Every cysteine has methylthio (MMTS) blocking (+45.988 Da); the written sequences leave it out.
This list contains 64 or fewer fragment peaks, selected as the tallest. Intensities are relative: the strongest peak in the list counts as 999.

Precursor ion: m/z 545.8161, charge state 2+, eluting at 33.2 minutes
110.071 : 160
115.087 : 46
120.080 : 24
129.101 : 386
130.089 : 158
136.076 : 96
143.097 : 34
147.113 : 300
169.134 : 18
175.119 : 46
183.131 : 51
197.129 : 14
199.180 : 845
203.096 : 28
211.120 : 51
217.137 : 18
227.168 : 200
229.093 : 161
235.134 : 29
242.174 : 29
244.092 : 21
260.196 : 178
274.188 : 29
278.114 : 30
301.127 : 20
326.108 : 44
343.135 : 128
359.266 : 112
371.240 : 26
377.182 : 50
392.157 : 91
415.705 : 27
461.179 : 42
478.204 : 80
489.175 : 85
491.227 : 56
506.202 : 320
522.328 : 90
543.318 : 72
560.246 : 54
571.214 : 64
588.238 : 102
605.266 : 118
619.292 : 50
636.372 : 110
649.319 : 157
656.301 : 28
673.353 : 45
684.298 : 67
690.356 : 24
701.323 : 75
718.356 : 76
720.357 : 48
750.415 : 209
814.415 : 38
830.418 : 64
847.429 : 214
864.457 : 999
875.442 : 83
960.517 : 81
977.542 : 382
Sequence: ILNNNYVLK
How sure: 99%
Modifications: none; Formula: C50H83N13O14; Error: -0.5 ppm; Cleavages seen: 8 of 8; Neutral mass: 1089.618 Da
Annotation:
* 129.101 = y1-18
* 136.076 = immonium Y
* 147.113 = y1
* 199.180 = a2
* 229.093 = int. NN
* 260.196 = y2
* 278.114 = int. NY
* 343.135 = int. NNN
* 359.266 = y3
* 377.182 = int. NYV
* 392.157 = int. NNY
* 491.227 = int. NNYV
* 506.202 = int. NNNY
* 522.328 = y4
* 636.372 = y5
* 750.415 = y6
* 814.415 = b7-17
* 847.429 = y7-17
* 864.457 = y7
* 960.517 = y8-17
* 977.542 = y8

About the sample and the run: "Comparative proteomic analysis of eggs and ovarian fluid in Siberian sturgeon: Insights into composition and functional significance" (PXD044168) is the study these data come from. Organism of origin: Acipenser baerii. Egg proteins extracted in urea/CHAPS lysis buffer; FASP digestion with TCEP/MMTS and trypsin; Evosep One 88 min gradient on C18 AQ column; Orbitrap Exploris 480 data-dependent acquisition, top 40, HCD NCE 30%. Proteins were proteolysed with trypsin. Measurements were performed with Orbitrap Exploris 480 as the instrument.